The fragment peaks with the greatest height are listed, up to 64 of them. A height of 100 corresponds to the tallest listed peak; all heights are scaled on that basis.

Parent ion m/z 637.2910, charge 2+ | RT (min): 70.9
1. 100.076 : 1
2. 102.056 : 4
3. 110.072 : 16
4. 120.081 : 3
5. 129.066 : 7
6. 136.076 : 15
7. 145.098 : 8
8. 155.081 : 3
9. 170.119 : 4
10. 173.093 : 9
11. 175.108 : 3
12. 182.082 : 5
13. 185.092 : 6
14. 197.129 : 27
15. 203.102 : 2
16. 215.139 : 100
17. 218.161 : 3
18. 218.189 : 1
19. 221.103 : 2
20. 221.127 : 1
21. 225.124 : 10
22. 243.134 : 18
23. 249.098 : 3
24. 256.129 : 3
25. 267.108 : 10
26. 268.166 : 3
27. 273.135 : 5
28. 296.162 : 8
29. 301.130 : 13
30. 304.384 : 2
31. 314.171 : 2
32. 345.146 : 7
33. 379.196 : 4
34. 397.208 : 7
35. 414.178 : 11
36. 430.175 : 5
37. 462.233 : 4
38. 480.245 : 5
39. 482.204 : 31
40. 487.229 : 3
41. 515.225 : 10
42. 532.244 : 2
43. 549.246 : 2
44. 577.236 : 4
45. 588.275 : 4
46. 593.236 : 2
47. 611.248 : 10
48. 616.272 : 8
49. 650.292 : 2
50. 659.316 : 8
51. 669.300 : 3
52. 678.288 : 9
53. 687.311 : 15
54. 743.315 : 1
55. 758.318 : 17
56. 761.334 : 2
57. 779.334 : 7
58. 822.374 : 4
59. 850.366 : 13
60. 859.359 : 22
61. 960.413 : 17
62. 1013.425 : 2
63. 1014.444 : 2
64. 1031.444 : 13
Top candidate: EIATTFEHYY
Certainty: 99%
Formula: C60H80N12O19; Error: +0.9 ppm; Explained intensity: 71%; Bonds covered: 8 of 9; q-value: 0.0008; Source protein: Cullin-7 (CUL7, Q14999); Position in protein: 1259-1268; Neutral mass: 1272.567 Da; Order not fixed by the main ion series: E1-I2
Assigned peaks:
mz,ion
102.056,a1
110.072,imm H
120.081,imm F
136.076,imm Y
145.098,int(AT-CO)
155.081,int(AT-H2O)
173.093,int(AT)
175.108,int(TT-CO)
182.082,y1
185.092,int(TT-H2O)
203.102,int(TT)
215.139,a2
225.124,b2-H2O
243.134,b2
249.098,int(EH-H2O)
267.108,int(EH)
273.135,int(HY-CO)
296.162,b3-H2O
301.130,int(HY)
314.171,b3
345.146,y2
397.208,b4-H2O
414.178,int(FEH)
430.175,int(EHY)
482.204,y3
515.225,int(TFEH)
593.236,y4-H2O
611.248,y4
758.318,y5
859.359,y6
960.413,y7
1031.444,y8

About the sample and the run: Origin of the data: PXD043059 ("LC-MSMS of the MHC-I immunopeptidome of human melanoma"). The sample under study is from Homo sapiens. Experimental condition: extract: MHC class I immunoprecipitated peptides. No protease was added before measurement. MS/MS acquired on orbitrap.